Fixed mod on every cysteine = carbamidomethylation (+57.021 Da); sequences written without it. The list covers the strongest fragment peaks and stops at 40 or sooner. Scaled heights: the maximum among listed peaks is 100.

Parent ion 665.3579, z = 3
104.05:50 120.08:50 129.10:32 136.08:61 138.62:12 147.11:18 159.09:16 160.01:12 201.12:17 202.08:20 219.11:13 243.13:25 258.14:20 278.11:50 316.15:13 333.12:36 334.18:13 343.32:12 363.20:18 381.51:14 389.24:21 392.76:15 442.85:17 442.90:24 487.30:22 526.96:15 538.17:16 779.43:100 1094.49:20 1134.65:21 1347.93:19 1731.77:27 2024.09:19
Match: NSMLVSDLIELGGYLLEK (90%)
Calculated mass: 1993.0442 Da; Precursor error: +3.9 ppm; Backbone bonds with an ion: 5 of 17; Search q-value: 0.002; Residues whose order the peaks leave open: N1-S2, L4-L11, G12-L15, L16-E17
Peak annotations: 147.11 is y1, 389.24 is y3, 779.43 is y7, 202.08 is b2, 333.12 is b3, 129.10 is y1-H2O, 258.14 is y2-H2O, 243.13 is IE internal, 278.11 is GGY internal, 316.15 is SDL internal, 104.05 is M immonium, 136.08 is Y immonium

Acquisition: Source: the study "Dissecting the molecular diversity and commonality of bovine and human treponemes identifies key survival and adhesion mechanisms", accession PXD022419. Sample conditions: material: cell pellet. Digestion enzyme: trypsin. Measured on Q Exactive.